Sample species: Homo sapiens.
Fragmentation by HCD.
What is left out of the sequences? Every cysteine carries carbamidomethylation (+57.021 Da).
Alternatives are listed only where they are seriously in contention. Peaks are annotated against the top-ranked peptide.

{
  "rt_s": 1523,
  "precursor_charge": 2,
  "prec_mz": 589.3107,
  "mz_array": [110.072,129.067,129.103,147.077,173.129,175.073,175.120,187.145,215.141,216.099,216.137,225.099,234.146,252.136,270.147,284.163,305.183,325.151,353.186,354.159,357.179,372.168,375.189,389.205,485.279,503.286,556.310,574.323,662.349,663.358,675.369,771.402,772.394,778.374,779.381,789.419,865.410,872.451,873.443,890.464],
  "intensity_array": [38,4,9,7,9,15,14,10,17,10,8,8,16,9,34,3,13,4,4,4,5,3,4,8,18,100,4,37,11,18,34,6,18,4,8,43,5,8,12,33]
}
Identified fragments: y1-H2O = 129.103 | a2 = 147.077 | b2 = 175.073 | int LT-CO = 187.145 | int LT = 215.141 | int TN = 216.099 | y2-H2O = 216.137 | y2 = 234.146 | b3-H2O = 270.147 | y3 = 305.183 | int PTAS = 357.179 | b4 = 389.205 | y5-H2O = 485.279 | y5 = 503.286 | y6-H2O = 556.310 | y6 = 574.323 | y7 = 675.369 | y8-H2O = 771.402 | b8 = 772.394 | y8 = 789.419 | y9-H2O = 872.451 | b9 = 873.443 | y9 = 890.464
Candidates, best first:
#1 SSLTNTAPTASK 0.99
Elemental formula: C48H84N14O20; Mass error: +7.0 ppm; Matched intensity: 76%; Protein: Rho GTPase-activating protein 17 (ARHGAP17, Q68EM7); Position in protein: 824-835; Neutral mass: 1176.607 Da; Residues the ladder does not order: S11-K12